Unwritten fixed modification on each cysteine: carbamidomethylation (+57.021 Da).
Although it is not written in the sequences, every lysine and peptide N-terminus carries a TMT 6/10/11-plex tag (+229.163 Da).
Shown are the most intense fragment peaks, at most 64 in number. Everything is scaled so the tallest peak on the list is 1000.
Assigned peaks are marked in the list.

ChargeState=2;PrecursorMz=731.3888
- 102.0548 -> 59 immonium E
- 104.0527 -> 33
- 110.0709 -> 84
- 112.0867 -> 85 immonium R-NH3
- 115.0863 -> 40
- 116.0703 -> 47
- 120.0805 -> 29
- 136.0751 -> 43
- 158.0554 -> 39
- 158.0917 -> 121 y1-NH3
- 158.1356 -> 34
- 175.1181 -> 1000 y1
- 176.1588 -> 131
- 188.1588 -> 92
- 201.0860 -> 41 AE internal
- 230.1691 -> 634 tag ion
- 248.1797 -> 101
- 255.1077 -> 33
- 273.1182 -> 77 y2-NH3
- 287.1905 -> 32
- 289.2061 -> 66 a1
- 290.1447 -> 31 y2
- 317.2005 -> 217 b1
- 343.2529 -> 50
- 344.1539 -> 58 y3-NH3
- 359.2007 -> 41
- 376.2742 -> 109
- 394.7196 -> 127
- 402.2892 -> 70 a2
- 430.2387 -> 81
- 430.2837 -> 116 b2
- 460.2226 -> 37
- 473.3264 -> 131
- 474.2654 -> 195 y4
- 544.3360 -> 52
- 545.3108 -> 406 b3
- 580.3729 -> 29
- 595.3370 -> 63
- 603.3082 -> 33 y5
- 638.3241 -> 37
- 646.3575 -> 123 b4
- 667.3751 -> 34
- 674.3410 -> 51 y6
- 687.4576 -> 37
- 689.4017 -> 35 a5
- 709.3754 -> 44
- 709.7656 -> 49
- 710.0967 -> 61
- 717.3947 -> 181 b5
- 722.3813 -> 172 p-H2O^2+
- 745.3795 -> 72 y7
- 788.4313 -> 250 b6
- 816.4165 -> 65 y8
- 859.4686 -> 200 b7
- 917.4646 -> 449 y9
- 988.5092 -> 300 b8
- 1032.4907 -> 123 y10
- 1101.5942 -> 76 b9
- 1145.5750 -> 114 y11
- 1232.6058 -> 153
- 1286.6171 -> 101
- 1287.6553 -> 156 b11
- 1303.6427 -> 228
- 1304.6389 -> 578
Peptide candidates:
1. SLDTAAAELADR | 99%
Modifications: only the fixed ones; Elemental formula: C58[13C]4H105N16[15N]O23; Calculated monoisotopic mass: 1460.7674 Da; Matched intensity: 67%; Bond coverage: 11 of 11; Neutral mass: 1460.763 Da; Stretches of unproven order: none

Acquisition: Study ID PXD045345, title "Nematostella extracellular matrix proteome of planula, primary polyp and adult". The sample derives from Nematostella vectensis. Sample conditions: material: decellularized mesoglea (extracellular matrix). Proteolysis: trypsin. Instrument = Q Exactive.